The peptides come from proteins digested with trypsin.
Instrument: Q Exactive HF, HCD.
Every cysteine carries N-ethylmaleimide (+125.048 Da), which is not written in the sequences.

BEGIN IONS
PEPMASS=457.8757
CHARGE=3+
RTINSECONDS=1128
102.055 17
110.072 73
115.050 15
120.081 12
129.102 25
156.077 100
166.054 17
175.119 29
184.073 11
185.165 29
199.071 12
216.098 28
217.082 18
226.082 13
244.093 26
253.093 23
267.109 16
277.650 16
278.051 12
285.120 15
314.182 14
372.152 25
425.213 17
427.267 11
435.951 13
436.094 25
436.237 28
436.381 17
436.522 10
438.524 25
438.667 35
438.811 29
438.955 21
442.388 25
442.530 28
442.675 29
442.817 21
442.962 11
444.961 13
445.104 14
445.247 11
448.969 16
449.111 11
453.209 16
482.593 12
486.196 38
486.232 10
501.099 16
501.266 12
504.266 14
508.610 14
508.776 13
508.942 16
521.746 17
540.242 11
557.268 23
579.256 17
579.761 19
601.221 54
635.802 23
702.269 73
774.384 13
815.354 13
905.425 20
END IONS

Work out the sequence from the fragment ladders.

Precursor m/z = 457.8757, charge = 3+, neutral mass = 1370.605 Da.

From the C-terminus, the y series, with water plus one proton (19.018) as its origin:
y1 156.077: +137.059 = H
y2 285.120: +129.043 = E
y3 372.152: +87.032 = S
y4 486.196: +114.044 = N
y5 601.221: +115.025 = D
y6 702.269: +101.048 = T
y7 815.354: +113.085 = L/I
How far from the last y ion to MH+? 556.26 = residues not identified by this step

b series (read from the N-terminus; start 1.007, a proton):
b2 244.093: +243.086 = a gap, perhaps D + Q, or E + N, or G + W
b? 486.232: +242.139 = a gap, perhaps E + L/I, or K + N
b? 557.268: +71.036 = A

These steps get as far as [243.086][242.139]ALTDNSEH, leaving the gaps open. L = Leu or Ile.

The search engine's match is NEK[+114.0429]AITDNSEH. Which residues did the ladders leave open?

243.086: NE, 243.086 by calculation
242.139: K[+114.0429], 242.138 by calculation
The peptide's calculated mass is 1370.606 Da.

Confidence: firm
Identified fragments:
102.055 → imm. E
110.072 → imm. H
156.077 → y1
216.098 → a2
226.082 → b2-H2O
244.093 → b2
267.109 → y2-H2O
285.120 → y2
372.152 → y3
427.267 → int(K[+114.0429]AI)
486.196 → y4
486.232 → b3
540.242 → b4-NH3
557.268 → b4
601.221 → y5
702.269 → y6
815.354 → y7